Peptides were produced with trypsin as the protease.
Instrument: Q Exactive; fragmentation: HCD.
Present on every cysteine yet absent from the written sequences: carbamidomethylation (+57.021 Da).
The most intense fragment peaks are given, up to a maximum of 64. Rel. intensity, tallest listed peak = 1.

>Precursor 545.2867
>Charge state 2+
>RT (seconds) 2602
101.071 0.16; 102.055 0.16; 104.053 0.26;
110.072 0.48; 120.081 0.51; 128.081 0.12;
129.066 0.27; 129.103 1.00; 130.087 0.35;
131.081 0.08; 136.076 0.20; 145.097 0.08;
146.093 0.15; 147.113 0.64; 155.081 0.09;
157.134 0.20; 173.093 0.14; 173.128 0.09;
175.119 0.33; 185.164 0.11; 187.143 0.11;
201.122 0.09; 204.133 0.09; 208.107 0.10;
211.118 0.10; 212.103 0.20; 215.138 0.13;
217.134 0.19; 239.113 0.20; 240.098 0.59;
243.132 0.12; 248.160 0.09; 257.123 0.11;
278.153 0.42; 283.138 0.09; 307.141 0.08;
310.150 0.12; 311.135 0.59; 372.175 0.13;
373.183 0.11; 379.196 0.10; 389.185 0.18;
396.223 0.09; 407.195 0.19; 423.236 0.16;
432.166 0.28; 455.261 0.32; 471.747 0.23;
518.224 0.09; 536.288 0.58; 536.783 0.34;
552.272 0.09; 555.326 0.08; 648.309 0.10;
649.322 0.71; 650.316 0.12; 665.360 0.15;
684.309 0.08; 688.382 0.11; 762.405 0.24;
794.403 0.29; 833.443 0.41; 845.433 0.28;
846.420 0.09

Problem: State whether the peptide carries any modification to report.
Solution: No, none.

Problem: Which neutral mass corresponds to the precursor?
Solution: Using (m/z − 1.00728) × 2, the mass is 1088.559 Da.

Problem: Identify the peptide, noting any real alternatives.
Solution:
#1 QQAILEEMK	0.99

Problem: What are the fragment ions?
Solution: a1 101.071 | E immonium 102.055 | M immonium 104.053 | y1-H2O 129.103 | y1-NH3 130.087 | y1 147.113 | int(LE-CO) 215.138 | b2-H2O 239.113 | b2-NH3 240.098 | int(LE) 243.132 | b2 257.123 | y2 278.153 | b3-H2O 310.150 | b3-NH3 311.135 | int(LEE) 372.175 | y3-H2O 389.185 | y3 407.195 | b4-H2O 423.236 | y4-H2O 518.224 | y5 649.322 | b6-H2O 665.360 | y6 762.405 | b7-H2O 794.403 | y7 833.443

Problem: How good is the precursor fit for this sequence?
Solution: Error in ppm: +4.8 (calculated m/z 545.2841).